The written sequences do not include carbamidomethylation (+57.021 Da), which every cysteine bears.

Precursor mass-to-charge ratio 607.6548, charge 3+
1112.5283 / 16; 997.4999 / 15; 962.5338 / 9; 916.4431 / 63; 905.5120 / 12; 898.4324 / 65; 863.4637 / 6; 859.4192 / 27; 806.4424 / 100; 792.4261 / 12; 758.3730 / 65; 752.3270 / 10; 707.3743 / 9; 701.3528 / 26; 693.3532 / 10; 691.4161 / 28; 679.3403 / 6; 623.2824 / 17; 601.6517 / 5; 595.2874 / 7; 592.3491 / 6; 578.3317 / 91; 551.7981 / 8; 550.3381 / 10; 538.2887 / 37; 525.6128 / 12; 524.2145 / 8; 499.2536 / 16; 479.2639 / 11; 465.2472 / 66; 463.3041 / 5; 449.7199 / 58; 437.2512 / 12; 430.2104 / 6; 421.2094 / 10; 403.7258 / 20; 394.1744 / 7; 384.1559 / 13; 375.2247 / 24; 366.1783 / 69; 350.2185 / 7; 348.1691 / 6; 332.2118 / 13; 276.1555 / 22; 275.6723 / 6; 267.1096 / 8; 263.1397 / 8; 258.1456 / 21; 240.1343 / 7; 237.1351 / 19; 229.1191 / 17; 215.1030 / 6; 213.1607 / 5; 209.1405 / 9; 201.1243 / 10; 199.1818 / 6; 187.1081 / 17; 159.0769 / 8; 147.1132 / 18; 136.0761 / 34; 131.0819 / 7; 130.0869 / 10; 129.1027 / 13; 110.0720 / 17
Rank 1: VEHVLIDVGTGYYVEK
Estimated probability: 0.99
PTMs: none | Chemical formula: C84H129N19O26 | Mass error: +3.8 ppm | Intensity explained: 89% | Cleavages seen: 14 of 15 | Organism: Homo sapiens | Observed mass: 1819.943 Da
Explained peaks: 806.4424 is b_7; 578.3317 is b_5; 366.1783 is b_3; 465.2472 is b_4; 898.4324 is y_8-18; 758.3730 is y_6; 916.4431 is y_8; 449.7199 is y_8-18^2; 538.2887 is y_4; 136.0761 is immonium Y; 691.4161 is b_6; 859.4192 is y_7; 701.3528 is y_5; 375.2247 is y_3; 276.1555 is y_2; 258.1456 is y_2-18; 403.7258 is b_7^2; 237.1351 is internal HV; 147.1132 is y_1; 229.1191 is b_2; 187.1081 is internal DV-28; 110.0720 is immonium H; 499.2536 is y_9-18^2; 1112.5283 is y_10-18; 997.4999 is y_9-18; 384.1559 is internal GYY; 129.1027 is y_1-18; 437.2512 is a_4; 905.5120 is b_8; 479.2639 is internal EHVL; 130.0869 is y_1-17; 550.3381 is a_5; 201.1243 is a_2; 421.2094 is y_7-18^2; 962.5338 is b_9; 209.1405 is internal HV-28; 159.0769 is internal GT; 267.1096 is internal EH; 263.1397 is internal YV; 551.7981 is b_11-18^2; 350.2185 is internal HVL; 131.0819 is internal GT-28; 348.1691 is b_3-18; 430.2104 is y_7^2; 215.1030 is internal DV; 213.1607 is internal VL; 463.3041 is internal HVLI; 601.6517 is parent-18^3

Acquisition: Sampled organism(s): Homo sapiens. Precursors were fragmented using HCD.